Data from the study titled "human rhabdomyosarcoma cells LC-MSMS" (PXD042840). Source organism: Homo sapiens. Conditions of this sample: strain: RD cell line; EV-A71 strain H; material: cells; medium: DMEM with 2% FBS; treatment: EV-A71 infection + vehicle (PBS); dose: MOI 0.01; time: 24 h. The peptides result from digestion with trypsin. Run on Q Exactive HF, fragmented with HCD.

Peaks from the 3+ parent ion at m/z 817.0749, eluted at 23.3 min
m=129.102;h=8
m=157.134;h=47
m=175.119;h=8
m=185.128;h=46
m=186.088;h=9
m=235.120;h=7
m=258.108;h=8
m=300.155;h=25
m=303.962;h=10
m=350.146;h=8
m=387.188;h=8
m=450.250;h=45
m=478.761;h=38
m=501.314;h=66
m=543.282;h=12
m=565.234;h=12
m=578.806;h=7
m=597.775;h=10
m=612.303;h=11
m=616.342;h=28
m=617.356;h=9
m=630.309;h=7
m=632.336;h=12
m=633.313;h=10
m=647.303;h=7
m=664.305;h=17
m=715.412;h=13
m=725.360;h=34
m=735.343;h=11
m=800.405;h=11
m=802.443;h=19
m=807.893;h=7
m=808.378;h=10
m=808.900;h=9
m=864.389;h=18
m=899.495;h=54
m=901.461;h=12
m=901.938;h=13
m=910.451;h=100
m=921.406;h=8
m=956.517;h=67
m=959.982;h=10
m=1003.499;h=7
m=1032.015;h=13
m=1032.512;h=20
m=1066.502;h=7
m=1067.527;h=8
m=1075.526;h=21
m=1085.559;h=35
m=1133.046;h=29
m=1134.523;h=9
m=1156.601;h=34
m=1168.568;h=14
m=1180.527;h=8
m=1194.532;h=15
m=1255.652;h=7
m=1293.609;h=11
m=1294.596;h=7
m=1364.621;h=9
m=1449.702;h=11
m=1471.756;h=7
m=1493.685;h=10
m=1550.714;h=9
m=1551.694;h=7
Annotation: y4 = 501.314 | y5 = 616.342 | y6 = 715.412 | y7 = 802.443 | y8 = 899.495 | y8++ = 450.250 | y9 = 956.517 | y9++ = 478.761 | y10 = 1085.559 | y10++ = 543.282 | y11 = 1156.601 | y11++ = 578.806 | y12 = 1255.652 | y17++ = 910.451 | y18++ = 959.982 | y19++ = 1003.499 | y20++ = 1032.015 | y21++ = 1075.526 | y22++ = 1133.046 | y23++ = 1168.568 | b2 = 185.128 | b3 = 300.155 | b4 = 387.188 | b7 = 630.309 | b12 = 1194.532 | b12++ = 597.775 | b13 = 1293.609 | b13++ = 647.303 | b15 = 1493.685 | b16 = 1550.714 | y1-H2O = 129.102 | y17-NH3++ = 901.938 | b7-H2O = 612.303 | a2 = 157.134 | PH internal = 235.120 | AEG internal = 258.108 | PHD internal = 350.146 | PHDSQ internal = 565.234 | PHDSQV internal = 664.305 | y20++ 13C = 1032.512
Matches:
1. LADSGSVPHDSQVAEGPSVDTRPK, confident
PTMs: none
Chemical formula: C102H165N31O39
Theoretical neutral mass: 2448.1881 Da
Error: +6.0 ppm
Explained intensity: 79%
Cleavages seen: 16 of 23
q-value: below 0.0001